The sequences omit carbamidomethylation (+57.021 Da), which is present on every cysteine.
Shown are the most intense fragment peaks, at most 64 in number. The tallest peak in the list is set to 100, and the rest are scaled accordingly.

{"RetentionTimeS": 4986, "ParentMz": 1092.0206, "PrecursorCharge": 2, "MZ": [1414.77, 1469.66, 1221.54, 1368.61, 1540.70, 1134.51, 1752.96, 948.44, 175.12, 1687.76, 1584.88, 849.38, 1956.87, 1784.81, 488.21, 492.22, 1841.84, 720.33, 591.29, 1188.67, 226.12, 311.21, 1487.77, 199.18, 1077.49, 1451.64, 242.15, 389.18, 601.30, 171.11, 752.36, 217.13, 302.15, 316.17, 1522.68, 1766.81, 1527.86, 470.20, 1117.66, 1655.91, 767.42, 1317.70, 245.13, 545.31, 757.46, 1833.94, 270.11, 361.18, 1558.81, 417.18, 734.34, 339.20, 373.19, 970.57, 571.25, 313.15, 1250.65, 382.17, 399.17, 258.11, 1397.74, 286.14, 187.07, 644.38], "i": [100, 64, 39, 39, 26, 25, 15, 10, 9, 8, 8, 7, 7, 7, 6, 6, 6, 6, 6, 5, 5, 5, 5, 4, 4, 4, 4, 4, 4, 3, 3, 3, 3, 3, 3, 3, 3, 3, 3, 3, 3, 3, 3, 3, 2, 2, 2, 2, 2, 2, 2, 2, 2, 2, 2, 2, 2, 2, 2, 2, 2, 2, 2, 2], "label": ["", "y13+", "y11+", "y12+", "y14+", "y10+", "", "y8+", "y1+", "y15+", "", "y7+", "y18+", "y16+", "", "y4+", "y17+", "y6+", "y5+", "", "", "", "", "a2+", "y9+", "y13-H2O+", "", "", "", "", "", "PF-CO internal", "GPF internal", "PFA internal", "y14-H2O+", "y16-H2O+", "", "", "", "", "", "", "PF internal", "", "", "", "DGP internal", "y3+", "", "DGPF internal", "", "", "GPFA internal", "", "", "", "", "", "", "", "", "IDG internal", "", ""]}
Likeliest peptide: IIDGPFATFSGEVEEVMADR
Estimated probability: 99%
Not ruled out: -
Chemical formula: C96H147N23O33S
Backbone bonds with an ion: 17 of 19
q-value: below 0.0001
Source protein: Transcription termination/antitermination protein NusG (nusG, A0A0B7GX15)
Neutral mass: 2182.027 Da
Order not fixed by the main ion series: A18-D19
Looks chimeric with: GEASSPAGIPEAFNVLVQELR (2+), giving 187.07 b2+; 258.11 b3+; 545.31 y4+; 644.38 y5+; 757.46 y6+; 970.57 y8+; 1188.67 y10+; 1414.77 y12+; 1527.86 y13+; 1584.88 y14+; 1655.91 y15+; 1752.96 y16+

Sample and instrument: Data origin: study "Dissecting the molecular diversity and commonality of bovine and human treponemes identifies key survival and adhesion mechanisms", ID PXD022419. The sample: organism: Treponema phagedenis; material: cell pellet. Proteins were cut into peptides with trypsin. Mass spectrometer: Q Exactive.